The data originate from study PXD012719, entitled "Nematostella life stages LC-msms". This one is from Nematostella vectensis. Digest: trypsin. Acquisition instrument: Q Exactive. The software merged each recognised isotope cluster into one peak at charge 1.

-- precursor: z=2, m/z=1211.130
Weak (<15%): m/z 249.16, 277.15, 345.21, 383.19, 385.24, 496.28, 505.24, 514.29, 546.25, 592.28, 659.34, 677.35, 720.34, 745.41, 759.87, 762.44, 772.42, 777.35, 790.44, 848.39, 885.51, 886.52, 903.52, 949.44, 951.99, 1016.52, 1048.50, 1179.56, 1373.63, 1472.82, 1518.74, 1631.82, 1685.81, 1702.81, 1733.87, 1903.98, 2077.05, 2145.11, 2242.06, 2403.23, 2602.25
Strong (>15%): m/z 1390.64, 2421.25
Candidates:
1) IYLEGTLLKPNMVTAGQSC(+57.02)PTK (99%)
Modifications: carbamidomethylation on C19; Elemental formula: C106H177N27O33S2; Theoretical neutral mass: 2420.2444 Da; Explained intensity: 88%; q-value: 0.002; Species: Nematostella vectensis; Measured neutral mass: 2420.245 Da; Specificity: one end was not made by the enzyme
Interpreted peaks:
y3 +PTK: 345.21
y4 +C(+57.02): 505.24
y5 +S: 592.28
y6 +Q: 720.34
y7 +G: 777.35
y8 +A: 848.39
y9 +T: 949.44
y10 +V: 1048.50
y11 +M: 1179.56
y13 +PN: 1390.64
y14 +K: 1518.74
y14^2+: 759.87
y15 +L: 1631.82
y18^2+ +GTL: 951.99
y19^2+ +E: 1016.52
y20 +L: 2145.11
b2 +IY: 277.15
b6: 677.35
b7 +L: 790.44
b8 +L: 903.52
b13: 1472.82
b19: 2077.05
y13-NH3: 1373.63
b6-H2O: 659.34
b7-H2O: 772.42
b8-H2O: 885.51
a2: 249.16
a7: 762.44
prec: 2421.25
internal GTLL: 385.24